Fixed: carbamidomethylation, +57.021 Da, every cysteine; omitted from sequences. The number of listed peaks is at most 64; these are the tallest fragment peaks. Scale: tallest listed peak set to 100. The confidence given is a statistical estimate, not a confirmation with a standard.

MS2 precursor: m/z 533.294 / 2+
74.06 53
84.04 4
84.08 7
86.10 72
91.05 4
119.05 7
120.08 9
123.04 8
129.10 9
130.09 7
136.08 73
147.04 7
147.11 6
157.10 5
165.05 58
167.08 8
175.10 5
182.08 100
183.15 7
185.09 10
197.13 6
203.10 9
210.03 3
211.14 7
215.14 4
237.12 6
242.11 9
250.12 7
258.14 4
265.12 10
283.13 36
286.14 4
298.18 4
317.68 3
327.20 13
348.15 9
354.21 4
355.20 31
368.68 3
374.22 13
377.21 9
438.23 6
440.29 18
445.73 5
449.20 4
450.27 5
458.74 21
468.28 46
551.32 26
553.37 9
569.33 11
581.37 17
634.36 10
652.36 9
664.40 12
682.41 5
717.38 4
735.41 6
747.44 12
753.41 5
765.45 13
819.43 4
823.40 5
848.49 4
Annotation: 74.06 is immonium T; 86.10 is immonium L/I; 136.08 is immonium Y; 157.10 is internal PS-28; 167.08 is internal PS-18; 182.08 is y(1); 183.15 is a(2); 185.09 is internal PS; 197.13 is internal LT-18; 203.10 is internal TT; 211.14 is b(2); 215.14 is internal LT; 242.11 is internal PSG; 258.14 is internal SGL; 265.12 is y(2)-18; 283.13 is y(2); 298.18 is b(3); 327.20 is a(4); 355.20 is b(4); 440.29 is a(5); 450.27 is b(5)-18; 468.28 is b(5); 553.37 is a(6); 569.33 is internal PSGLLT; 581.37 is b(6); 664.40 is b(7)-18; 682.41 is b(7); 765.45 is b(8)-18
Peptide: IPSGLLTTTY
Estimated probability: 99%
Mods: none
Formula: C49H80N10O16
Monoisotopic mass: 1064.5754 Da
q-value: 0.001
Precursor neutral mass: 1064.573 Da
Order not shown by the fragments: I1-P2

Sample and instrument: This one is from Segatella baroniae B14. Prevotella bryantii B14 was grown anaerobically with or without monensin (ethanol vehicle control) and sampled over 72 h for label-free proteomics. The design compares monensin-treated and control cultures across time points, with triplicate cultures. Experimental condition: strain: B14; material: cells; medium: M2-B. The proteins had been digested by trypsin. Fragmentation by HCD; spectra measured on Q Exactive HF.